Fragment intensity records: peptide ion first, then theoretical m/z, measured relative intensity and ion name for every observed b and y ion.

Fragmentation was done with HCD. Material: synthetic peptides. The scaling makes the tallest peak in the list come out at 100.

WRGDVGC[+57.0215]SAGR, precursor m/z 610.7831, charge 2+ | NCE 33
* 175.119, 50 <y1>
* 343.188, 33 <b2>
* 515.236, 83 <b4>
* 607.262, 33 <y6>
* 706.330, 100 <y7>
* 878.378, 100 <y9>
* 1046.447, 17 <b10>

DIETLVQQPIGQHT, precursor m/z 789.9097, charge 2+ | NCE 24
* 229.118, 21 <b2>
* 257.124, 11 <y2>
* 358.161, 18 <b3>
* 385.183, 2 <y3>
* 442.204, 34 <y4>
* 454.733, 2 <y8++>
* 459.209, 37 <b4>
* 504.267, 3 <y9++>
* 555.289, 13 <y5>
* 560.809, 3 <y10++>
* 572.293, 36 <b5>
* 611.333, 10 <y11++>
* 652.341, 100 <y6>
* 671.361, 36 <b6>
* 675.854, 8 <y12++>
* 780.400, 22 <y7>
* 799.420, 8 <b7>
* 908.458, 48 <y8>
* 927.478, 15 <b8>
* 1007.527, 67 <y9>
* 1024.531, 1 <b9>
* 1120.611, 17 <y10>
* 1137.615, 3 <b10>
* 1221.659, 14 <y11>
* 1350.701, 5 <y12>

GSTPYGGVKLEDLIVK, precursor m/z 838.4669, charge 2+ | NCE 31
* 147.113, 16 <y1>
* 246.181, 29 <y2>
* 359.265, 5 <y3>
* 472.349, 13 <y4>
* 585.858, 7 <y11++>
* 587.376, 4 <y5>
* 602.796, 2 <b12++>
* 659.338, 6 <b13++>
* 667.390, 5 <y12++>
* 715.916, 100 <y13++>
* 716.419, 56 <y6>
* 719.336, 3 <b8>
* 766.440, 15 <y14++>
* 809.956, 2 <y15++>
* 957.598, 10 <y8>
* 960.515, 4 <b10>
* 1056.666, 2 <y9>
* 1089.557, 3 <b11>
* 1113.688, 5 <y10>
* 1170.709, 12 <y11>
* 1204.584, 10 <b12>
* 1317.668, 11 <b13>
* 1333.773, 6 <y12>
* 1529.821, 4 <b15>

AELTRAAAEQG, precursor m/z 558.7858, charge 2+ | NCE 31
* 201.087, 95 <b2>
* 204.098, 50 <y2>
* 314.171, 8 <b3>
* 321.682, 2 <b6++>
* 333.140, 5 <y3>
* 357.201, 10 <b7++>
* 392.719, 7 <b8++>
* 404.178, 4 <y4>
* 415.219, 3 <b4>
* 457.241, 14 <b9++>
* 521.270, 2 <b10++>
* 571.320, 13 <b5>
* 642.357, 12 <b6>
* 702.353, 6 <y7>
* 713.394, 66 <b7>
* 784.431, 65 <b8>
* 803.401, 19 <y8>
* 913.474, 100 <b9>
* 916.485, 27 <y9>